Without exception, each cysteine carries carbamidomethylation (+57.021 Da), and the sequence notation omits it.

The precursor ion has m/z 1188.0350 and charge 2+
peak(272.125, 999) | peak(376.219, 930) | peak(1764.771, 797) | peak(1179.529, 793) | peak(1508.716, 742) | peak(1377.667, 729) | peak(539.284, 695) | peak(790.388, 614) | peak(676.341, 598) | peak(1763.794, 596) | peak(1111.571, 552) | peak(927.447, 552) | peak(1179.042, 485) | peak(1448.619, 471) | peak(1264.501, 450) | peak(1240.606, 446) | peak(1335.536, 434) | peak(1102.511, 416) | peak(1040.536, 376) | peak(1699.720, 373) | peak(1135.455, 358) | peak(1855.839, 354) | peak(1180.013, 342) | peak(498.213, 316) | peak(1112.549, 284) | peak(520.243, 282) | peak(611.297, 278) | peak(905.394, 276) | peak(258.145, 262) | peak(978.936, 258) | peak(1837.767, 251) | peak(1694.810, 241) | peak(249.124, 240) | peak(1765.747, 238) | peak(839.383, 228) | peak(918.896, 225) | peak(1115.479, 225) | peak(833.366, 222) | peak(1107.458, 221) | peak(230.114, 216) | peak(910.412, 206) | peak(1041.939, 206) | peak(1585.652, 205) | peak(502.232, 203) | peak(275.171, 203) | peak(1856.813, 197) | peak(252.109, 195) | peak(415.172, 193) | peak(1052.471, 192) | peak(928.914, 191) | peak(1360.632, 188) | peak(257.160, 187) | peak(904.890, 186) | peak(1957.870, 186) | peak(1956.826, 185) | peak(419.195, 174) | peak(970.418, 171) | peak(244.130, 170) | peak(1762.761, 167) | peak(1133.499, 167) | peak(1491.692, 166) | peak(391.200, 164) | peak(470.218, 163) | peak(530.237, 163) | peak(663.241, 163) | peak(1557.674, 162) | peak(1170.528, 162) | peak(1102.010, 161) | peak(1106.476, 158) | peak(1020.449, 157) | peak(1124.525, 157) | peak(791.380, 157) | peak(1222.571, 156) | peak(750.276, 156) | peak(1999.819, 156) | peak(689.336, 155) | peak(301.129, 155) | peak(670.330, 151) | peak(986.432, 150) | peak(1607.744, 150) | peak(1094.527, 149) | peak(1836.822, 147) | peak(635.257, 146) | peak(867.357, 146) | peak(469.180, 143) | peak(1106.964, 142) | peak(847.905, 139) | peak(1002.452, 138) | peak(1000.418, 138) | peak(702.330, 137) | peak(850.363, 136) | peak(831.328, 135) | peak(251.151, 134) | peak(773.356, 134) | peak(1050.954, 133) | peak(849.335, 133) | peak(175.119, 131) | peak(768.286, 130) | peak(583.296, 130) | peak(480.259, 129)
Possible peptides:
- GDVFTCSVMHEALHNHYTQK with an M+1 precursor - 0.90
Molecular formula: C102H152N30O32S2
Calculated mass: 2373.0630 Da
Share of listed intensity explained: 47%
Observed mass: 2374.055 Da (M+1 peak)
Stretches of unproven order: G1-V3, S7-V8, Q19-K20
Fragment matches: {"int TQ": 230.114, "a3": 244.130, "int FT": 249.124, "int LH": 251.151, "int HN": 252.109, "y2-H2O": 257.160, "y2-NH3": 258.145, "b3": 272.125, "y2": 275.171, "int HY": 301.129, "y3": 376.219, "a4": 391.200, "int NHY": 415.172, "b4": 419.195, "b5-H2O": 502.232, "b5": 520.243, "int HYTQ": 530.237, "y4": 539.284, "y5": 676.341, "y11++": 689.336, "y6-NH3": 773.356, "y6": 790.388, "y14-NH3++": 839.383, "y14++": 847.905, "y7-NH3": 910.412, "y7": 927.447, "y8": 1040.536, "b18-NH3++": 1041.939, "y9-NH3": 1094.527, "y9": 1111.571, "parent-NH3++": 1179.042, "y10": 1240.606, "y11-NH3": 1360.632, "y11": 1377.667, "y12-NH3": 1491.692, "y12": 1508.716, "y14": 1694.810, "y15-H2O": 1836.822}

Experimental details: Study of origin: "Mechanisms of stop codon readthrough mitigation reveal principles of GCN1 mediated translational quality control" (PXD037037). Species in the dataset: Caenorhabditis elegans and Homo sapiens. The digest was prepared with trypsin. Fragmentation was carried out by HCD, with Q Exactive HF as the instrument.